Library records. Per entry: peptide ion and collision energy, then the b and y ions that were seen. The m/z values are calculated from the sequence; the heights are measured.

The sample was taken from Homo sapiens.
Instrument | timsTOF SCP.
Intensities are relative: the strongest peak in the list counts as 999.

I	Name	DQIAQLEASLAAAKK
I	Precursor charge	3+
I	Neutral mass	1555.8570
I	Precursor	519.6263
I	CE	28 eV
1001.599|111 <y10>
888.515|451 <y9>
869.436|257 <b8>
798.399|316 <b7>
759.472|520 <y8>
688.435|673 <y7>
669.357|246 <b6>
657.393|434 <y13++>
601.403|503 <y6>
600.851|416 <y12++>
565.332|881 <y11++>
556.273|312 <b5>
501.303|319 <y10++>
488.319|323 <y5>
444.761|378 <y9++>
428.214|222 <b4>
417.282|728 <y4>
380.240|378 <y8++>
357.177|451 <b3>
346.245|375 <y3>
344.721|489 <y7++>
275.208|999 <y2>
244.093|430 <b2>

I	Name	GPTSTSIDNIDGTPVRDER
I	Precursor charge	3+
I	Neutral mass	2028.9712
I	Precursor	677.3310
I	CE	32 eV
938.456|173 <y17++>
929.480|320 <y8>
887.932|718 <y16++>
872.458|216 <y7>
863.916|515 <b17++>
844.416|445 <y15++>
793.892|714 <y14++>
771.411|471 <y6>
759.352|294 <b8>
750.376|999 <y13++>
693.834|199 <y12++>
644.325|290 <b7>
636.321|134 <y11++>
579.299|95 <y10++>
531.241|39 <b6>
465.244|497 <y8++>
444.209|575 <b5>
386.209|346 <y6++>
343.161|195 <b4>
304.162|601 <y2>
256.129|519 <b3>

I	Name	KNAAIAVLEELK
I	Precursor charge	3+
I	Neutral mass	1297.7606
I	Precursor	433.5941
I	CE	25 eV
801.472|699 <y7>
730.435|999 <y6>
668.409|289 <b7>
631.366|866 <y5>
569.341|621 <b6>
518.282|799 <y4>
385.219|921 <b4>

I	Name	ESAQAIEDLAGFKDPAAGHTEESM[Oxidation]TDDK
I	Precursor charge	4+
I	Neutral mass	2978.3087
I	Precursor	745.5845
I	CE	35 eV
1251.558|527 <b24++>
1190.516|291 <y22++>
1071.415|464 <y9>
874.376|480 <y16++>
844.368|519 <b8>
752.815|897 <y14++>
625.250|873 <y5>
604.740|999 <y10++>
487.215|354 <b5>
377.167|692 <y3>

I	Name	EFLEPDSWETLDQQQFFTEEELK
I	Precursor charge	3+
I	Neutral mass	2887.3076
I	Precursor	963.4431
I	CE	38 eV
1298.626|484 <y10>
1185.542|874 <y19++>
1170.568|328 <y9>
1042.509|421 <y8>
1004.436|531 <b8>
895.441|718 <y7>
878.425|562 <y14++>
748.372|617 <y6>
649.817|999 <y10++>
585.787|890 <y9++>
519.245|999 <b4>
390.202|297 <b3>
389.239|757 <y3>
277.118|320 <b2>